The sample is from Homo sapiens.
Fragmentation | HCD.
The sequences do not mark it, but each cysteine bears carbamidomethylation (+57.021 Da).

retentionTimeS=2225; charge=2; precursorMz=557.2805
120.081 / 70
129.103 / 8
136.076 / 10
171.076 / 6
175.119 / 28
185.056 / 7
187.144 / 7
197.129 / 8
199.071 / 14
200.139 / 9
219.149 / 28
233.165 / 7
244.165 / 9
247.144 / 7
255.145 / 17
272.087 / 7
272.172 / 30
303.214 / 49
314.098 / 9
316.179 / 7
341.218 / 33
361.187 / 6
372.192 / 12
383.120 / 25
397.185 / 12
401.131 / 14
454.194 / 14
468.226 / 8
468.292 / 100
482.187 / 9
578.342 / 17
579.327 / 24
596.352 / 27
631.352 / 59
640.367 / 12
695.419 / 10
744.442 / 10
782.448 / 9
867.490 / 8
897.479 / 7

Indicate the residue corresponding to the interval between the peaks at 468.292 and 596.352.
The gap amounts to 128.060; the matching residue is glutamine (Q) at residue mass 128.059.

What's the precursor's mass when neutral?
1112.546 Da. Working: subtract the proton mass 1.00728 from the m/z, then multiply by 2.

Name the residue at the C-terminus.
Arginine, symbol R.

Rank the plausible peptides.
ESDSVQPVPR, 99%

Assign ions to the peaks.
175.119 [y1], 272.172 [y2], 468.292 [y4], 596.352 [y5], 695.419 [y6], 782.448 [y7], 897.479 [y8], 255.145 [y2-NH3], 579.327 [y5-NH3], 199.071 [b2-H2O], 314.098 [b3-H2O], 401.131 [b4-H2O]